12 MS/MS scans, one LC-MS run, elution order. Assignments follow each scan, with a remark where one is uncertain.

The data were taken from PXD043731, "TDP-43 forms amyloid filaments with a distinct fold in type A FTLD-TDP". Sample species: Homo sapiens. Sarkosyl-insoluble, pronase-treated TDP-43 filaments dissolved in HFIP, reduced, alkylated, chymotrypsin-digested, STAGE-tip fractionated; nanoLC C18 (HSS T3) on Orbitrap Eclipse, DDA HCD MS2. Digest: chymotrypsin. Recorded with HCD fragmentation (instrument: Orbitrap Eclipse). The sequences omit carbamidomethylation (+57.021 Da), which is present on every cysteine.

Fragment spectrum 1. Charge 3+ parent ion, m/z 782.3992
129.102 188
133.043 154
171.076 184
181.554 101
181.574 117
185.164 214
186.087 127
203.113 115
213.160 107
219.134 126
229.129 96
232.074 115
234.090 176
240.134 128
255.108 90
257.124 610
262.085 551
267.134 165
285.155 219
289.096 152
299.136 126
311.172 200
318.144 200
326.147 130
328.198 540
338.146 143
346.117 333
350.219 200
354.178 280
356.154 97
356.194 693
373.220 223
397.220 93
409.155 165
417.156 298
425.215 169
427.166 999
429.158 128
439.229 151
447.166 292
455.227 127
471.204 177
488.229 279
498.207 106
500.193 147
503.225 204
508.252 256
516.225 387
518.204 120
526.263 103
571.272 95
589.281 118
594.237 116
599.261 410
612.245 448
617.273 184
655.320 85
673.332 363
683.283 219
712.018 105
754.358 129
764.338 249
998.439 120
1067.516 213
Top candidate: VLHEKTPVSEKVTKCCTESL, probability 60%
Observed mass: 2344.176 Da
Explained peaks:
y2	219.13
b2	213.16
b3	350.22
b4^2	240.13
a2	185.16
imm C(cam)	133.04

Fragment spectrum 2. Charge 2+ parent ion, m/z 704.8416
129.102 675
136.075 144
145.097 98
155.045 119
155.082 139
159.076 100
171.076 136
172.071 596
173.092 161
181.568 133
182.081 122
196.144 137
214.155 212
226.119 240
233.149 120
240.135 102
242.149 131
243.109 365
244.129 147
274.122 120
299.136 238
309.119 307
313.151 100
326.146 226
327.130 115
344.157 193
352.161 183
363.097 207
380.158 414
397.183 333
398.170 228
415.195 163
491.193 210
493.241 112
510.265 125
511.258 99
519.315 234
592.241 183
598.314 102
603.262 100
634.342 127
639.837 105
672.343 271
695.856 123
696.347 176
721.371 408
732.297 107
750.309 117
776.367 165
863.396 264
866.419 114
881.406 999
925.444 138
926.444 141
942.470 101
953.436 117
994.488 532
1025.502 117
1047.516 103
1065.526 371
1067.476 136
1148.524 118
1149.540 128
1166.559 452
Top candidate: GNATAICSDKTGTL, probability 99%
Elemental formula: C56H97N17O23S; Theoretical neutral mass: 1407.6664 Da; Backbone bonds with an ion: 9 of 13; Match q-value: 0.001; Observed mass: 1407.669 Da; Peptide ends: one end was not made by the enzyme
Explained peaks:
y2	233.15
y5	519.32
y6	634.34
y7	721.37
y8	881.41
y9	994.49
y10	1065.53
b2	172.07
b3	243.11
b4	344.16
b5	415.20
y8-H2O	863.40
y10-H2O	1047.52
y11-NH3	1149.54
b2-NH3	155.05
b4-H2O	326.15
b4-NH3	327.13
b5-H2O	397.18
b5-NH3	398.17
b6-H2O	510.27
AT-CO internal	145.10
AT-H2O internal	155.08
TG internal	159.08
AT internal	173.09
DK internal	244.13
IC internal	274.12
CSD internal	363.10
CSDK internal	491.19

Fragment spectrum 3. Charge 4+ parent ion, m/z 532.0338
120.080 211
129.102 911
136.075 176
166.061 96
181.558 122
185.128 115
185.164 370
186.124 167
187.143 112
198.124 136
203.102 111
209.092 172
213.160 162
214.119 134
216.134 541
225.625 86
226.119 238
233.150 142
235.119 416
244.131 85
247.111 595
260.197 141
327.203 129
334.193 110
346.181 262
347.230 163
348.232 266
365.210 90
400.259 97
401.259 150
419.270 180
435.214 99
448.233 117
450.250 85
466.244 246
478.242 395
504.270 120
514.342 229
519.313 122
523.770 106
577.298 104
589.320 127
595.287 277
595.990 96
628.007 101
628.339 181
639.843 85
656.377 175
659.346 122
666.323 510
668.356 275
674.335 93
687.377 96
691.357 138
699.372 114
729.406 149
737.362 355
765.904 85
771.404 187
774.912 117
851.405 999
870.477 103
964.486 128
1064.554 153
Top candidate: DKPHVNVGTIGHVDHGKTTL, probability 99%
Elemental formula: C92H149N29O29; Theoretical neutral mass: 2124.1076 Da; Backbone bonds with an ion: 15 of 19; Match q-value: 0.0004; Observed mass: 2124.106 Da; Peptide ends: one end was not made by the enzyme
Explained peaks:
y2	233.15
y3	334.19
y5	519.31
y6	656.38
y7	771.40
y8	870.48
y9^2	504.27
y10	1064.55
y11^2	589.32
y12^2	639.84
y13^2	668.36
y15^2	774.91
y18^3	628.01
b2	244.13
b4	478.24
b5	577.30
b6	691.36
b6^2	346.18
b12^2	628.34
y10-H2O^2	523.77
y13-H2O^2	659.35
y15-H2O^2	765.90
b2-H2O	226.12
b6-NH3	674.34
b9-NH3^2	466.24
a2	216.13
a4	450.25
PHVN internal	448.23

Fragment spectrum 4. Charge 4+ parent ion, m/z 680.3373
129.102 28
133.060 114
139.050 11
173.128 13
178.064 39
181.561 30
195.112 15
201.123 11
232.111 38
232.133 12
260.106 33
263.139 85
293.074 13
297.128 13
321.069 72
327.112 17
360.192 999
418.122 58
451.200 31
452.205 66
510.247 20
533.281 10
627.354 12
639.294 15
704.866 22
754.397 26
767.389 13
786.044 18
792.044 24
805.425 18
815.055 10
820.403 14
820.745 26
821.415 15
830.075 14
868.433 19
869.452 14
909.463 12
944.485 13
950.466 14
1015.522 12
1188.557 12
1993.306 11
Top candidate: CVLHEKTPVSEKVTKCCTESLVN, probability 90%
Elemental formula: C113H192N32O39S3; Theoretical neutral mass: 2717.3187 Da; Backbone bonds with an ion: 10 of 22; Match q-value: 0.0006; Observed mass: 2717.320 Da; Peptide ends: one end was not made by the enzyme
Explained peaks:
y1	133.06
y2	232.13
y21^3	820.40
b2	260.11
b4	510.25
b5	639.29
b6	767.39
b7	868.43
b12^2	704.87
b13^2	754.40
b20^3	792.04
a2	232.11

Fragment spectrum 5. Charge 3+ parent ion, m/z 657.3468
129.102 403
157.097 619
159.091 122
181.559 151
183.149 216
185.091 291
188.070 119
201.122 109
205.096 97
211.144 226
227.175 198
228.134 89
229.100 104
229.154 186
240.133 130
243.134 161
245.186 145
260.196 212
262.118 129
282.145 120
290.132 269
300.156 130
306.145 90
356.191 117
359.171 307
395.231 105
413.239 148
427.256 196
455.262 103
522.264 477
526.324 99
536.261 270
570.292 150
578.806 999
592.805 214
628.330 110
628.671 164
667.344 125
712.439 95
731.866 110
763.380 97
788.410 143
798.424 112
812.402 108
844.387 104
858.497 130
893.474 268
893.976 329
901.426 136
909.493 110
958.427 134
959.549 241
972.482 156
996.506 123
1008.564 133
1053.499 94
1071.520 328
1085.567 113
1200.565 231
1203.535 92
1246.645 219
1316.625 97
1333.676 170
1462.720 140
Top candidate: SPPLLESPDATRESMVKL, probability 90%
Elemental formula: C85H144N22O29S; Theoretical neutral mass: 1969.0190 Da; Backbone bonds with an ion: 7 of 17; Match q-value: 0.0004; Observed mass: 1969.019 Da; Peptide ends: one end was not made by the enzyme
Explained peaks:
y2	260.20
y11	1246.65
y12	1333.68
y12^2	667.34
y13	1462.72
y13^2	731.87
y14^2	788.41
y16^2	893.47
b2	185.09
b3	282.15
b4	395.23
a2	157.10
y16^2+i	893.98

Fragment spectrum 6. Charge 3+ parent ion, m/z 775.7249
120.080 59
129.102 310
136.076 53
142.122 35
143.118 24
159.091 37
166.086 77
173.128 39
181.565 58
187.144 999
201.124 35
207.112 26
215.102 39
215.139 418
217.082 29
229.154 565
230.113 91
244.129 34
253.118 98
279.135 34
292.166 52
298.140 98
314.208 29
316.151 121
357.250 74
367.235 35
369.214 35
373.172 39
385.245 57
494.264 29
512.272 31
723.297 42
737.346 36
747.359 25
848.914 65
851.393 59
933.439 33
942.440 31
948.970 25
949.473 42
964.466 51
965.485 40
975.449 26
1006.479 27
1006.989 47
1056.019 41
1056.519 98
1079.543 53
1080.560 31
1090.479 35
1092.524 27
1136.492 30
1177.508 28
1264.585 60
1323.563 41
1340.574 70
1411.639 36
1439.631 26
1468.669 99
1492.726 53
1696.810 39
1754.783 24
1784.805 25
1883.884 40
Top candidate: TIVDTVGFGDQINKDDSYKPI, probability 90%
Elemental formula: C103H161N25O36; Theoretical neutral mass: 2324.1536 Da; Backbone bonds with an ion: 9 of 20; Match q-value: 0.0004; Observed mass: 2324.153 Da; Peptide ends: one end was not made by the enzyme
Explained peaks:
y2	229.15
y3	357.25
y8	965.49
y9	1079.54
y13	1492.73
y15	1696.81
y15^2	848.91
y17^2	948.97
y18^2	1006.48
y19^2	1056.02
b2	215.14
b3	314.21
b5-H2O	512.27
b16-NH3^2	851.39
a2	187.14
TV-CO internal	173.13
TV internal	201.12
VD internal	215.10
DT internal	217.08
KD internal	244.13
YK internal	292.17
VDT-H2O internal	298.14
VDT internal	316.15
DTVG internal	373.17
imm F	120.08
imm Y	136.08
y17^2+i	949.47
y18^2+i	1006.99
y19^2+i	1056.52

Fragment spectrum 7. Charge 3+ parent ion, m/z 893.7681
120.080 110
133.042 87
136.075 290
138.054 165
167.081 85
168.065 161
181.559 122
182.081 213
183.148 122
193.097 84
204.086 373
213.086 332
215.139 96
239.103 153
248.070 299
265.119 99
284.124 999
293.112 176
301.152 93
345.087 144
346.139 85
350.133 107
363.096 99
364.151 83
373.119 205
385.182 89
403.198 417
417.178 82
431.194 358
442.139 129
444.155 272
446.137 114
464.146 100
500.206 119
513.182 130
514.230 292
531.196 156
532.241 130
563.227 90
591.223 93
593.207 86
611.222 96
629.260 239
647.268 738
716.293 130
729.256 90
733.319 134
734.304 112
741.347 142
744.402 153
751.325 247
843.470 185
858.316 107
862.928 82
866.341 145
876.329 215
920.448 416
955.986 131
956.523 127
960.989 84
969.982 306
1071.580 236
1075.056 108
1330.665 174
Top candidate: ASGRTTGIVLDSGDGVTHN(deam)VPIYEGY, probability 90%
Elemental formula: C116H179N31O42; Theoretical neutral mass: 2678.2824 Da; Backbone bonds with an ion: 10 of 25; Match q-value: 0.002; Observed mass: 2678.282 Da
Explained peaks:
y1	182.08
y2	239.10
y6	741.35
b8	744.40
b9	843.47
b11	1071.58
b14	1330.67
b18^2	862.93
b19^2	920.45
b20^2	969.98
b22^2	1075.06
y3-H2O	350.13
imm Y	136.08

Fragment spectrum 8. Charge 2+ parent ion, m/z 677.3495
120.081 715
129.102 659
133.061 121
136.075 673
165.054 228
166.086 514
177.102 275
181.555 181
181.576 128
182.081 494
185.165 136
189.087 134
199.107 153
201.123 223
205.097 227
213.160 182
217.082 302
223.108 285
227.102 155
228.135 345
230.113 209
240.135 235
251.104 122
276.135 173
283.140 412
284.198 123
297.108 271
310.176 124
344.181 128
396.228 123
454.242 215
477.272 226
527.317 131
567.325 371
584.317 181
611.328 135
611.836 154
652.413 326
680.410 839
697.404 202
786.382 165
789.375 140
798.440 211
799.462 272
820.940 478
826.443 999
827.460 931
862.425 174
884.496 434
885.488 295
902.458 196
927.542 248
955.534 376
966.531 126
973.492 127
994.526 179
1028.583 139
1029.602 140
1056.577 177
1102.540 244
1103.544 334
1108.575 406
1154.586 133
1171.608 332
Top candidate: RAPELIFGATDY as its M+1 isotope, probability 99%
Elemental formula: C62H93N15O19; Theoretical neutral mass: 1351.6772 Da; Backbone bonds with an ion: 7 of 11; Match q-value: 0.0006; Observed mass: 1352.684 Da (M+1 peak)
Explained peaks:
y1	182.08
y2	297.11
b4	454.24
b5	567.33
b6	680.41
b8	884.50
b9	955.53
b10	1056.58
b11	1171.61
b11-NH3	1154.59
a6	652.41
a9	927.54
a10	1028.58
GAT internal	230.11
FGA internal	276.14
imm F	120.08
imm Y	136.08

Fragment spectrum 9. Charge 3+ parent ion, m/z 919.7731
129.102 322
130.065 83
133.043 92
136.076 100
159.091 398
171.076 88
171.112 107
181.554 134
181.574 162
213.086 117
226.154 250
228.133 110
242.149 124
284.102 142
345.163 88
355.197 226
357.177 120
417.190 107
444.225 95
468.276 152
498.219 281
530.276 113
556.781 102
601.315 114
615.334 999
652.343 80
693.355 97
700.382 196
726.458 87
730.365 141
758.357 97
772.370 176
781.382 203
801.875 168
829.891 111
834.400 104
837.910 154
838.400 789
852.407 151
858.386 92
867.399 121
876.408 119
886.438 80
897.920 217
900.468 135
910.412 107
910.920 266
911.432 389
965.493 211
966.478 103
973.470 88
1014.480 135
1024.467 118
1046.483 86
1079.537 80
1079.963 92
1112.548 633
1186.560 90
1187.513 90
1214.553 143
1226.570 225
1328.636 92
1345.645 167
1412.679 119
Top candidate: GAKCIAVGESDGSIWNPDGIDPKELE, probability 90%
Elemental formula: C118H185N31O43S; Theoretical neutral mass: 2756.2963 Da; Backbone bonds with an ion: 11 of 25; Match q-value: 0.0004; Observed mass: 2756.297 Da; Peptide ends: one end was not made by the enzyme
Explained peaks:
y5	615.33
y6	730.37
y8	900.47
y10	1112.55
y10^2	556.78
y12	1412.68
b4	417.19
b5	530.28
b6	601.32
b7	700.38
b9	886.44
b10	973.47
b14	1345.65
b20^2	1014.48
y6-NH3^2	357.18
b13-H2O	1214.55
b14-NH3	1328.64
AVG internal	228.13
PKE internal	355.20
CIAV internal	444.23
PDGID internal	498.22
imm C(cam)	133.04
imm W	159.09

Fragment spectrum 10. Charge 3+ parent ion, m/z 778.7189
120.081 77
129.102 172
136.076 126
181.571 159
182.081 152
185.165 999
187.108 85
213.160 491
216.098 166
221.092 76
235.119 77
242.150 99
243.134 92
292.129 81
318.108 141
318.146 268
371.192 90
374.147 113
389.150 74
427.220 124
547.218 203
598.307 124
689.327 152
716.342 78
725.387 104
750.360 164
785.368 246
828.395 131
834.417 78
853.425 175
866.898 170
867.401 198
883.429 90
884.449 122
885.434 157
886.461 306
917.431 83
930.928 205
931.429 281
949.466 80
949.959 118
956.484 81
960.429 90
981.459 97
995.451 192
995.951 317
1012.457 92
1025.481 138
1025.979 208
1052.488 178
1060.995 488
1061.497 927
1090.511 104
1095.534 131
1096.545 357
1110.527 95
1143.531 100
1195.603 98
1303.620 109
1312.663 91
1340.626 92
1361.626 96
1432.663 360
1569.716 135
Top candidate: IVAGGYDERVLENVEHYQEL as its M+1 isotope, probability 90%
Elemental formula: C103H157N27O35; Theoretical neutral mass: 2332.1335 Da; Backbone bonds with an ion: 5 of 19; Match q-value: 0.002; Observed mass: 2333.135 Da (M+1 peak)
Explained peaks:
y5	689.33
y7	917.43
y17^2	1025.48
y18^2	1061.00
y19^2	1110.53
b2	213.16
y2-H2O	243.13
y3-H2O	371.19
y18-NH3^2	1052.49
a2	185.17
imm Y	136.08
y17^2+i	1025.98
y18^2+i	1061.50

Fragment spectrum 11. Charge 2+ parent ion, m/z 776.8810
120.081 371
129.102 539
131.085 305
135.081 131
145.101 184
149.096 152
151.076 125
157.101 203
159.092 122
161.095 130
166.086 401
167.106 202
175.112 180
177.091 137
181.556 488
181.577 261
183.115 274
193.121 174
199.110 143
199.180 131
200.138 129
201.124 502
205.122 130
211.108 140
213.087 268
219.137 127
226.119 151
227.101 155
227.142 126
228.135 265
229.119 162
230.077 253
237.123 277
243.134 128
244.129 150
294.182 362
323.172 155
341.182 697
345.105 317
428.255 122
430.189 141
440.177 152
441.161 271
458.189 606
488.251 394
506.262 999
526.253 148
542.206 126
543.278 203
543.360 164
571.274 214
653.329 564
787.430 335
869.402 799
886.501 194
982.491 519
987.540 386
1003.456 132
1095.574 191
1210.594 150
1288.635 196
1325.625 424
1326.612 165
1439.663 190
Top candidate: INDDLISEFPDKF, probability 99%
Elemental formula: C71H105N15O24; Theoretical neutral mass: 1551.7457 Da; Backbone bonds with an ion: 10 of 12; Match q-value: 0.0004; Observed mass: 1551.747 Da; Peptide ends: one end was not made by the enzyme
Explained peaks:
y1	166.09
y2	294.18
y4	506.26
y5	653.33
y7	869.40
y8	982.49
y9	1095.57
y10	1210.59
y11	1325.63
y12	1439.66
b2	228.14
b4	458.19
b5	571.27
y4-H2O	488.25
b2-NH3	211.11
b4-H2O	440.18
b4-NH3	441.16
a2	200.14
a5	543.28
IS-H2O internal	183.12
IS internal	201.12
PD internal	213.09
DL internal	229.12
ND internal	230.08
DK internal	244.13
PDK internal	341.18
NDD internal	345.11
imm F	120.08

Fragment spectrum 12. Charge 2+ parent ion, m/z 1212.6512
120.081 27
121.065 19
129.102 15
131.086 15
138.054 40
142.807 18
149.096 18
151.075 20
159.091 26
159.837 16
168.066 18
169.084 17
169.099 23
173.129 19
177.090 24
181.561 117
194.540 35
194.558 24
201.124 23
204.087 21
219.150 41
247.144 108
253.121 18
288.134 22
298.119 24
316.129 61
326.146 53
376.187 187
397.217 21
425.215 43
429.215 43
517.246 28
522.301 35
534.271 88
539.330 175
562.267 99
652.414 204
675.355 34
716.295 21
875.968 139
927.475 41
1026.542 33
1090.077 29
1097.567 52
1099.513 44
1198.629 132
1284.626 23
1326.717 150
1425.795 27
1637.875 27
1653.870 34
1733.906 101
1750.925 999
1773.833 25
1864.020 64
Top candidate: FVEWIPNNVKVAVCDIPPRGL as its M+1 isotope, probability 90%
Elemental formula: C112H175N29O29S; Theoretical neutral mass: 2422.2831 Da; Backbone bonds with an ion: 9 of 20; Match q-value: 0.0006; Observed mass: 2423.288 Da (M+1 peak)
Explained peaks:
y5	539.33
y6	652.41
y8	927.48
y9	1026.54
y10	1097.57
b2	247.14
b3	376.19
b4	562.27
b5	675.36
b11	1326.72
y5-NH3	522.30
a2	219.15
a4	534.27
PNN internal	326.15
PNNV internal	425.22
EWI internal	429.22
imm F	120.08
imm W	159.09